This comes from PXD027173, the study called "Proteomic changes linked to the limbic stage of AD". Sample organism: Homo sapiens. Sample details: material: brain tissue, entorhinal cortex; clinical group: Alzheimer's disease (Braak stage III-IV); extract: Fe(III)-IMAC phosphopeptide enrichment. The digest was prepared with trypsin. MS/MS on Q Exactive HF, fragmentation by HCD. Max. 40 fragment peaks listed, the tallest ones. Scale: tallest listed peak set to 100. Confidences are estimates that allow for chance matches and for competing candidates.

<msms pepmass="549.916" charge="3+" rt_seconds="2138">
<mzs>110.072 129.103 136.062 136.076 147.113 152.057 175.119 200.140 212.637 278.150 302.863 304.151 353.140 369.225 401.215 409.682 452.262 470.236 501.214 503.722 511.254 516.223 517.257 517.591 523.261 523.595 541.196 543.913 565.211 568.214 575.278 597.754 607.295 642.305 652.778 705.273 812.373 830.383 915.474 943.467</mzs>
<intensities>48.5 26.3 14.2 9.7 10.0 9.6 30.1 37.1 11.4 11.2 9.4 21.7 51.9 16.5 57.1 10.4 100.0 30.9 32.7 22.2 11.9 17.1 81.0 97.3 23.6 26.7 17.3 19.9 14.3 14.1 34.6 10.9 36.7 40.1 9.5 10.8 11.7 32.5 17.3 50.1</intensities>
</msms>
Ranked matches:
1. C[Carbamidomethyl]LRPDTSLHS[Phospho]PER, near certain
Modified residues: carbamidomethylation on C1 and phosphorylation on S10 | Molecular formula: C64H107N22O25PS | Share of listed intensity explained: 63% | Protein: Regulating synaptic membrane exocytosis protein 1 (RIMS1, Q86UR5) | Protein positions: 1119-1131 | Stretches of unproven order: C1-D5, T6-S7, P11-E12
Explained peaks: 110.072 [H immonium] | 175.119 [y1] | 304.151 [y5-H3PO4^2+] | 353.140 [y5^2+] | 401.215 [y3] | 409.682 [y6^2+] | 470.236 [y4-H3PO4] | 503.722 [y8^2+] | 517.257 [prec-H3PO4^3+] | 517.591 [prec-H3PO4^3+ M+1] | 543.913 [prec-H2O^3+] | 568.214 [y4] | 575.278 [b10-H3PO4^2+] | 607.295 [y5-H3PO4] | 642.305 [b5] | 705.273 [y5] | 812.373 [b7-H2O] | 830.383 [b7] | 915.474 [a8] | 943.467 [b8]